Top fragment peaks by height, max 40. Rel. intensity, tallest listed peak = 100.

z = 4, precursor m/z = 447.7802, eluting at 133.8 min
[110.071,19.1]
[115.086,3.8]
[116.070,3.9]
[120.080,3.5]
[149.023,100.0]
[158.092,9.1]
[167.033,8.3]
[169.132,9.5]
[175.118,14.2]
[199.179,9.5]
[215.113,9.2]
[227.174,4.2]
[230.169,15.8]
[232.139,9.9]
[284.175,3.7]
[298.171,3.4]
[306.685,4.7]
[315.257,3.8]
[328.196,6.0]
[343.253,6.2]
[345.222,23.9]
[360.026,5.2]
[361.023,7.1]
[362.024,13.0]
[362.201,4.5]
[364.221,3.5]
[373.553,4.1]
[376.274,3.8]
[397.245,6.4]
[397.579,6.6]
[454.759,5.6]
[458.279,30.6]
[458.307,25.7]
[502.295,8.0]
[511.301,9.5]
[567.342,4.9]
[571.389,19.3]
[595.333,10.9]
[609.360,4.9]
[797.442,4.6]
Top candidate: IDHQGK[+229.1629]LPVLLLGR [near certain, 99%]
Monoisotopic mass: 1787.0984 Da
Matched intensity: 41%
Backbone bonds with an ion: 8 of 13
Neutral mass: 1787.092 Da
Stretches of unproven order: I1-K6
Peak assignments:
110.071 H immonium
158.092 y1-NH3
175.118 y1
215.113 y2-NH3
230.169 intact tag
232.139 y2
328.196 y3-NH3
345.222 y3
373.553 b8³⁺
454.759 b6²⁺
458.307 y4
502.295 b7-H2O²⁺
511.301 b7²⁺
571.389 y5
609.360 b9²⁺

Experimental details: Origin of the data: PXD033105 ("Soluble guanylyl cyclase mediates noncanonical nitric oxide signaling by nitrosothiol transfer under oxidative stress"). Species in the dataset: Mus musculus and Rattus norvegicus. Digestion enzyme: trypsin. Instrument | Q Exactive HF.